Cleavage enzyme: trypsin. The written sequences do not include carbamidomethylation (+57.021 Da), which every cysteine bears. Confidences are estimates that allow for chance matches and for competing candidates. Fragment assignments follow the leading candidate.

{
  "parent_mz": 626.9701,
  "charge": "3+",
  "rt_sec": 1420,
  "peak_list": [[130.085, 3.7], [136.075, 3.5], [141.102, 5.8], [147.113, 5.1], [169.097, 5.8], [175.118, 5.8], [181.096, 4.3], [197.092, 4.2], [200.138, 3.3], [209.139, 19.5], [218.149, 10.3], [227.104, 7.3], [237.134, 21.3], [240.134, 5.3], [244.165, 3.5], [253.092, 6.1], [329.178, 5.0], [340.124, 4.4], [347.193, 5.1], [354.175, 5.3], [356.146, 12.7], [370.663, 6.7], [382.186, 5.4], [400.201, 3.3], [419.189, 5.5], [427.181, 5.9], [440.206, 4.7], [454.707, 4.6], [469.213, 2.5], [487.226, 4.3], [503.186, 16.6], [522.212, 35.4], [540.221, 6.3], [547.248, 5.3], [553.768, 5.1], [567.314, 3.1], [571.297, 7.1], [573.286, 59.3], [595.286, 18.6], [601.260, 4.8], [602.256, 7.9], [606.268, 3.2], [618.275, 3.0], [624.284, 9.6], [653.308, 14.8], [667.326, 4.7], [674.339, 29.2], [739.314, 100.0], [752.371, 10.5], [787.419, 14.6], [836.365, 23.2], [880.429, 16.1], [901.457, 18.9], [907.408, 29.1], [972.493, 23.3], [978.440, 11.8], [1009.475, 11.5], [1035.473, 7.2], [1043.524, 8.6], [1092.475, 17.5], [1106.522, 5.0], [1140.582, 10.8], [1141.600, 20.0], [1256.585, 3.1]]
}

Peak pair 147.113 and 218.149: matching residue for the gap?
Gap of 71.036 observed, consistent with residue mass 71.037 for alanine (A).

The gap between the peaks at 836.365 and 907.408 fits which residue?
Here the gap is 71.043, a match for alanine (A) with its residue mass of 71.037.

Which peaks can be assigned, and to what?
y1 (147.113), y2 (218.149), y3 (347.193), y5 (573.286), y6 (674.339), y7 (787.419), y8 (901.457), y9 (972.493), y10 (1043.524), y11 (1140.582), b2 (237.134), b3 (400.201), b4 (487.226), b5 (624.284), b6 (739.314), b7 (836.365), b8 (907.408), b9 (978.440), b10 (1092.475), y1-NH3 (130.085), y2-H2O (200.138), y3-H2O (329.178), b3-H2O (382.186), b4-H2O (469.213), b5-H2O (606.268), a2 (209.139), PA-CO internal (141.102), PA internal (169.097), PE internal (227.104), PAA internal (240.134), HD internal (253.092), SHD internal (340.124), PAAN internal (354.175), PEE internal (356.146), PEEA internal (427.181), YSHD internal (503.186), immonium Y (136.075)

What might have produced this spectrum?
HVYSHDPAANLTPEEAK
Reliability: firm

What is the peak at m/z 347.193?
m/z 347.193 is y3: the last 3 residues (EAK), charge 1+.

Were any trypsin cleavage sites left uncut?
Missed cleavages: none.

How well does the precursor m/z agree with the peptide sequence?
We calculate m/z 626.9709, so the error is -1.2 ppm.

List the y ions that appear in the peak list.
y1, y2, y3, y5, y6, y7, y8, y9, y10 and y11.